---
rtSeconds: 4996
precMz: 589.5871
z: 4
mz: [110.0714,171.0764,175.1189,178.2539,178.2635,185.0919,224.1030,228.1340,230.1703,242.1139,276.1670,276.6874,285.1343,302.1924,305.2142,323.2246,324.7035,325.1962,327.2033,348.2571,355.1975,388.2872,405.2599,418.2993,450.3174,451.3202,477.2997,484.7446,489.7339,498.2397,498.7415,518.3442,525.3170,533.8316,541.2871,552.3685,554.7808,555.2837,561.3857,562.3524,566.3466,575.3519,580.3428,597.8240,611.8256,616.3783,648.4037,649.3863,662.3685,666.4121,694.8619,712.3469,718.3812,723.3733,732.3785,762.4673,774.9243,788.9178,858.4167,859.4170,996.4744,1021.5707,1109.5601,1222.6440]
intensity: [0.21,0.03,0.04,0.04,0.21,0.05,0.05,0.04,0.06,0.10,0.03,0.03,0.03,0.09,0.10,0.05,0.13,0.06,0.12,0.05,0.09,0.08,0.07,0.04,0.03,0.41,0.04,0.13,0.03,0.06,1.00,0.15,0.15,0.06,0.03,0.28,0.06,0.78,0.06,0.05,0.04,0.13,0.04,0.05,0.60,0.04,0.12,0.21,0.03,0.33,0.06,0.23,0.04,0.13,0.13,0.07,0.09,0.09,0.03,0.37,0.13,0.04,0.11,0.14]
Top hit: [+304.2071]-EYDFHLLPSGIINTK[+304.2071]
Confidence: very high
Mods: a TMTpro tag on the N-terminus and a TMTpro tag on K15 | Error: +2.6 ppm | Share of listed intensity explained: 73% | Cleavages seen: 10 of 14 | Protein: Adenylosuccinate synthetase isozyme 1 (Adss1, P28650) | Taxon: Mus musculus | Order not fixed by the main ion series: E1-D3, P8-G10
Marked peaks: 110.0714 [immonium H]; 185.0919 [int(PS)]; 224.1030 [int(PSG-18)]; 228.1340 [int(IN)]; 242.1139 [int(PSG)]; 276.6874 [y2^2+]; 285.1343 [int(FH)]; 305.2142 [whole tag]; 324.7035 [y3-18^2+]; 325.1962 [y3-17^2+]; 355.1975 [int(LPSG)]; 451.3202 [y1]; 489.7339 [b5-18^2+]; 498.7415 [b5^2+]; 552.3685 [y2]; 555.2837 [b6^2+]; 611.8256 [b7^2+]; 648.4037 [y3-18]; 649.3863 [y3-17]; 666.4121 [y3]; 694.8619 [b9-18^2+]; 712.3469 [b3]; 723.3733 [b10-18^2+]; 732.3785 [b10^2+]; 762.4673 [y4-17]; 788.9178 [b11^2+]; 859.4170 [b4]; 996.4744 [b5]; 1109.5601 [b6]; 1222.6440 [b7]

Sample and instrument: The biological material was derived from Mus musculus. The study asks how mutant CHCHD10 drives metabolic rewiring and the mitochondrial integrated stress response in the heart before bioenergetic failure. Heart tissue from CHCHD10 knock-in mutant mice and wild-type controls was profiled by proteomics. The sample: material: heart. The sample was digested using trypsin. Data were collected with HCD fragmentation on Orbitrap Fusion Lumos.